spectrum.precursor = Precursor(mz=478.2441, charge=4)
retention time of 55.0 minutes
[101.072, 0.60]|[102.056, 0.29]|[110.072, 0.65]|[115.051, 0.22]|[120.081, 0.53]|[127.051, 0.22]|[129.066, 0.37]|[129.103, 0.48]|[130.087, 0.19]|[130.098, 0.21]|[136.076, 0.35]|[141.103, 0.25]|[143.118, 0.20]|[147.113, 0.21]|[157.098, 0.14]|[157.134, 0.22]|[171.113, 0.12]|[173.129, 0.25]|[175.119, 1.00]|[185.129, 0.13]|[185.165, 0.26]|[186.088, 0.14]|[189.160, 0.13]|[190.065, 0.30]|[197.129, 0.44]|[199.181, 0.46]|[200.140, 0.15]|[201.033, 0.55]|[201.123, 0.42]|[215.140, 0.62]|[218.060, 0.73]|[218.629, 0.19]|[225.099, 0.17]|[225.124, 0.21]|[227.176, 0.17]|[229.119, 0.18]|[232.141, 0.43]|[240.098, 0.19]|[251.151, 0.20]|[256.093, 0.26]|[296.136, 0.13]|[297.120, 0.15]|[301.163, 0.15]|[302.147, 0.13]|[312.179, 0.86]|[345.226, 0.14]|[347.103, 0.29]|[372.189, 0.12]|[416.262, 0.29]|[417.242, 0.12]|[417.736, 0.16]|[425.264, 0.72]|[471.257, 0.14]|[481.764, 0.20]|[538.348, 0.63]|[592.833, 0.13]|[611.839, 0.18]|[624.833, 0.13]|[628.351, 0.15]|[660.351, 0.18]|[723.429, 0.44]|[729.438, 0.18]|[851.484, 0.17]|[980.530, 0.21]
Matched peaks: 175.119 is y1+, 312.179 is y2+, 425.264 is y3+, 538.348 is y4+, 723.429 is y6+, 851.484 is y7+, 980.530 is y8+, 611.839 is y9++, 218.060 is b2+, 347.103 is b3+, 417.736 is y7-NH3++, 481.764 is y8-H2O++, 190.065 is a2+, 471.257 is int(DLK[GG]), 101.072 is Imm-Q, 102.056 is Imm-E, 110.072 is Imm-H
Best candidate: GC[Carbamidomethyl]EIDLK[GG]EQGQLLHR (almost certain)
Calculated mass: 1908.9476 Da | Precursor mass error: -0.2 ppm | Matched intensity: 40% | Bonds covered: 10 of 14 | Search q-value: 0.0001 | From protein: Rho guanine nucleotide exchange factor 40 (ARHGEF40, Q8TER5) | Measured neutral mass: 1908.947 Da | Residues the ladder does not order: G1-C2, I4-L6, G10-Q11

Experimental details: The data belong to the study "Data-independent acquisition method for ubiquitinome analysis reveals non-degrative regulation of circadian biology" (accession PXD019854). The origin of the sample is Homo sapiens. The sample: strain: U2OS; material: cells; treatment: MG132 (proteasome inhibitor); dose: 10 µM; time: 4 h; medium: DMEM with 10% fetal bovine serum; extract: diGly (K-ε-GG) antibody enrichment; fraction: pool P1. The proteins were cleaved with trypsin. Mass spectrometer Q Exactive, fragmentation HCD.